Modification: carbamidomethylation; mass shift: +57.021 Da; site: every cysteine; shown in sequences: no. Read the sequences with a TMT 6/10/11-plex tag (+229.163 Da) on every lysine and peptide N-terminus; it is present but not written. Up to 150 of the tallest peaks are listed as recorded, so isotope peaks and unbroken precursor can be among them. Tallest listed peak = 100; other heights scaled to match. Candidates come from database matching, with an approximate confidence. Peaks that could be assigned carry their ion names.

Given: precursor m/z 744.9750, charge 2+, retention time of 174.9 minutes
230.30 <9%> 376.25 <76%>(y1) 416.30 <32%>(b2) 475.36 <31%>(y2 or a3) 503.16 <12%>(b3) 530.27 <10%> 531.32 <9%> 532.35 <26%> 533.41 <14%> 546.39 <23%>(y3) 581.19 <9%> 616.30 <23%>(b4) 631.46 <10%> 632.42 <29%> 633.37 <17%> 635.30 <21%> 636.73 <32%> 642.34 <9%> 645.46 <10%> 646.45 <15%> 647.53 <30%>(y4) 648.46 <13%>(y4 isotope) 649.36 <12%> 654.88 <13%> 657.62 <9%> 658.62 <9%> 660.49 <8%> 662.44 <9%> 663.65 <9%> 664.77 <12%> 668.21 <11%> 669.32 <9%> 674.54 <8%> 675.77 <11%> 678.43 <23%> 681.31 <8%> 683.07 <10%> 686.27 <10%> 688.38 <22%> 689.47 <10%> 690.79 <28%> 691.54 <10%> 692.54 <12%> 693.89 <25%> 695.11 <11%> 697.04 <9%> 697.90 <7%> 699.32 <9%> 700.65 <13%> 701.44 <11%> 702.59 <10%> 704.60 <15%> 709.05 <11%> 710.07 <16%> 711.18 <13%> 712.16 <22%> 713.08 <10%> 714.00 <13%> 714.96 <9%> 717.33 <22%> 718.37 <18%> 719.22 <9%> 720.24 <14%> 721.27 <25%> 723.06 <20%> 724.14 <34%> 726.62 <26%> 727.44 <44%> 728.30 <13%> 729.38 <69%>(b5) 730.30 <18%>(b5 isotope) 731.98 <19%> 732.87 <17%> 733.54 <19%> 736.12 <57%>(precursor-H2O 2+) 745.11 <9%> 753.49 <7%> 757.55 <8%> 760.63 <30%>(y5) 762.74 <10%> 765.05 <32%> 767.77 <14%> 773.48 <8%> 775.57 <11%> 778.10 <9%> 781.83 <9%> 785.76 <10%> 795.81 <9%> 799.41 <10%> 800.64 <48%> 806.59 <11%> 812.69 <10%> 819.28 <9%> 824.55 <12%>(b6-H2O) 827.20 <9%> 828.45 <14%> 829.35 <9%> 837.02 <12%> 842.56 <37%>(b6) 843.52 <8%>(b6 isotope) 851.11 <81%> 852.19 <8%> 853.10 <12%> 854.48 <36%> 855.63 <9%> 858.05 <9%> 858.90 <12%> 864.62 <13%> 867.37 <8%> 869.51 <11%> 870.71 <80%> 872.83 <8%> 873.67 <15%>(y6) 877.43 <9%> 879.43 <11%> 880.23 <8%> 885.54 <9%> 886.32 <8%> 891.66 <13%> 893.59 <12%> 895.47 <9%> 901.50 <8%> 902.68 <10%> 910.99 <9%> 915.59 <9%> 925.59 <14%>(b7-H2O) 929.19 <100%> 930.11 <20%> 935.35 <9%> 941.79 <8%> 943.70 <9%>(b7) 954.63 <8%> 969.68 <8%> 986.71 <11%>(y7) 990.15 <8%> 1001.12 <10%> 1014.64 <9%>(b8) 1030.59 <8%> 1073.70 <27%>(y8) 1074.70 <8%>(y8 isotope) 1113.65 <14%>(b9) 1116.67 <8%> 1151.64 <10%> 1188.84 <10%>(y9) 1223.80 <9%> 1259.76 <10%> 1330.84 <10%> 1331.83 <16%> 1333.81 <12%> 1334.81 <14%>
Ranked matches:
1. ADSLLLTAVK (99%)
Mass error: +1.7 ppm | Share of listed intensity explained: 24% | Neutral mass: 1487.935 Da

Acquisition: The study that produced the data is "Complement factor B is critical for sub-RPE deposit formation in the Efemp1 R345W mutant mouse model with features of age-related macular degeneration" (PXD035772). Organism of origin: Mus musculus. The study tests whether alternative complement pathway factor B (Cfb) is needed for sub-RPE deposit formation in Efemp1 R345W knock-in mice, a model with features of age-related macular degeneration. Eye proteomes from aged mice of different genotypes were compared by TMT11 multiplexed quantitative proteomics. All runs are fractions of one pooled labelled sample. Digest: trypsin. Instrument = Orbitrap Fusion Lumos; fragmentation = CID. The fragment scans are low resolution (about ±0.5 m/z).